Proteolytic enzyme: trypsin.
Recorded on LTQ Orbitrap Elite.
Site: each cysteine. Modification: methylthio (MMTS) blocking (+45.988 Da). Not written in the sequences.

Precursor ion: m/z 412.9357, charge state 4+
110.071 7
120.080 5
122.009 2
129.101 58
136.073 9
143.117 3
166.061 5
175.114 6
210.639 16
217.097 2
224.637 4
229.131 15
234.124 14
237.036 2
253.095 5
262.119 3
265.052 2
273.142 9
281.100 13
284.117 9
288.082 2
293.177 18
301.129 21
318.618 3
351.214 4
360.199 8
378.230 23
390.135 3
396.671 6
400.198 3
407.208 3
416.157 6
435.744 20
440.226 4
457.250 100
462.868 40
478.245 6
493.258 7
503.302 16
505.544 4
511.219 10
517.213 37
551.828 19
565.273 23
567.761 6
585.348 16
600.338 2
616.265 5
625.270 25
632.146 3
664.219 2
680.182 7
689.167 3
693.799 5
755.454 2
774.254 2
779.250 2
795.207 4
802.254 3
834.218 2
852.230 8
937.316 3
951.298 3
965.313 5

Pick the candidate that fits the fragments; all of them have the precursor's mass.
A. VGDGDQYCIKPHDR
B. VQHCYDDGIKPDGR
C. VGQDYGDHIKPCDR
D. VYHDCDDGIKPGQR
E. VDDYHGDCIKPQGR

D fits best. Matched fragment ions of the b and y series: 1 for A, 1 for B, 2 for C, 17 for D and 7 for E.

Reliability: 99%
Annotation: 360.199 y3, 457.250 y4, 229.131 y4 2+, 585.348 y5, 293.177 y5 2+, 755.454 y7, 378.230 y7 2+, 435.744 y8 2+, 493.258 y9 2+, 567.761 y10 2+, 625.270 y11 2+, 693.799 y12 2+, 462.868 y12 3+, 400.198 b3, 664.219 b5, 779.250 b6, 951.298 b8, 440.226 y4-NH3, 616.265 y11-H2O 2+, 253.095 internal HD, 288.082 internal DDG, 301.129 internal YH, 416.157 internal YHD, 110.071 Imm-H, 136.073 Imm-Y